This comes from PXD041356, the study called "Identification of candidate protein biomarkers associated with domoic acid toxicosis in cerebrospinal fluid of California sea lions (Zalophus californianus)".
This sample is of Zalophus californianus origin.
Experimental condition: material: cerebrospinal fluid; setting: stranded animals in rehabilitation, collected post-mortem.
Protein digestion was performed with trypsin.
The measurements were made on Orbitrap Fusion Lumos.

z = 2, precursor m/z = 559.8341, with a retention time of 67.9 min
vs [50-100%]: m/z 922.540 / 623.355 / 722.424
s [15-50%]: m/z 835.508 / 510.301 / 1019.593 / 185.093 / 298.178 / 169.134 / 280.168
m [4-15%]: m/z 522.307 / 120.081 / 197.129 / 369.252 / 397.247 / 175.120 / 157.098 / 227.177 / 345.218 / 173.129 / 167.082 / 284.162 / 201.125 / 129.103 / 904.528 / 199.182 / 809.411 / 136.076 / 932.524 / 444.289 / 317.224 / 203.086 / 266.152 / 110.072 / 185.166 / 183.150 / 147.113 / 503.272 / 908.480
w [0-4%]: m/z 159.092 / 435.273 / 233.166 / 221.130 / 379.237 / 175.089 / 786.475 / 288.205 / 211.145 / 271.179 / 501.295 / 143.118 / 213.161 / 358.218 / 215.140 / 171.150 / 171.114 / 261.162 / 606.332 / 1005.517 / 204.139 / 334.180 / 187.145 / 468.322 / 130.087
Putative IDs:
1. VPSLVTSFLR, probability 99%
Precursor mass error: +3.7 ppm; Explained intensity: 82%; Bonds covered: 9 of 9; Protein match: Glutathione S-transferase omega (GSTO1, A0A6J2D7R9); Location: 123-132; Protein's organism: Zalophus californianus; Observed mass: 1117.654 Da
Peak assignments:
immonium F 120.08
internal PS-CO 157.10
internal PS-H2O 167.08
a2 169.13
internal SL-CO 173.13
y1 175.12
internal PS 185.09
internal LV-CO 185.17
b2 197.13
internal SL 201.13
internal LV 213.16
internal FL-CO 233.17
internal FL 261.16
b3-H2O 266.15
y2-NH3 271.18
internal PSL-H2O 280.17
b3 284.16
y2 288.21
internal PSL 298.18
a4 369.25
b4-H2O 379.24
b4 397.25
y3 435.27
y9-H2O²⁺ 501.30
y9²⁺ 510.30
y4 522.31
y5-NH3 606.33
y5 623.36
y6 722.42
y7 835.51
y8-H2O 904.53
y8 922.54
y9 1019.59